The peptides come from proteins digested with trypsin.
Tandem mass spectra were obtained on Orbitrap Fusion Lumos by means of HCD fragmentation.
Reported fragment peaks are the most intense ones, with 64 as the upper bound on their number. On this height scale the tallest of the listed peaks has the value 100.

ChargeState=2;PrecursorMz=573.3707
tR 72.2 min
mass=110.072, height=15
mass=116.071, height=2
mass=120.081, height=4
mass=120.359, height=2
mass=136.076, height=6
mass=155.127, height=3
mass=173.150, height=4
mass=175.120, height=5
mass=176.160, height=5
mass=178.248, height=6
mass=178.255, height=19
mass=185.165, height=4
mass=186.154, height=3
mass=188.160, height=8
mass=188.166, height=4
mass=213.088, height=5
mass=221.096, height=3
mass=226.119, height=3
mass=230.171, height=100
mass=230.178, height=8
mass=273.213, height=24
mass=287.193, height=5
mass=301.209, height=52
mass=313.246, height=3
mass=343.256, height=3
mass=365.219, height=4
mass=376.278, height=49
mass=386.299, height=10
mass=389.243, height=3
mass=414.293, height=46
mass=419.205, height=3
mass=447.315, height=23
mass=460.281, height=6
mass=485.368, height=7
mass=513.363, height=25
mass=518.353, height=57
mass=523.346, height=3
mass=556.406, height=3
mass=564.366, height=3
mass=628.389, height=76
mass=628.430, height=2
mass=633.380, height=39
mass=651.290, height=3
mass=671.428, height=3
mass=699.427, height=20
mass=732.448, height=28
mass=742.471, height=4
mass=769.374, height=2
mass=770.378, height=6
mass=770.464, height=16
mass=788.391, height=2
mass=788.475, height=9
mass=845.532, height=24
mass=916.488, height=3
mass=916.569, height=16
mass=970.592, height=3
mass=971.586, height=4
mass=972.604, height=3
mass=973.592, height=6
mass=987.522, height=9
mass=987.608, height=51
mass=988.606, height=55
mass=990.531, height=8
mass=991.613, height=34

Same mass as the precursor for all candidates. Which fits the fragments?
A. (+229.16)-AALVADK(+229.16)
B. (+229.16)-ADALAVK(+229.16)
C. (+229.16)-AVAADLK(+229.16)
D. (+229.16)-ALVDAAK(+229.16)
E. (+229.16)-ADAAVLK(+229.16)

Candidate D.

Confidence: 0.99
Ions assigned: cleaved tag 230.171, a1 273.213, b1 301.209, y1 376.278, a2 386.299, b2 414.293, y2 447.315, a3 485.368, b3 513.363, y3 518.353, prec-H2O²⁺ 564.366, b4 628.389, y4 633.380, a5 671.428, b5 699.427, y5 732.448, a6 742.471, b6 770.464, y6 845.532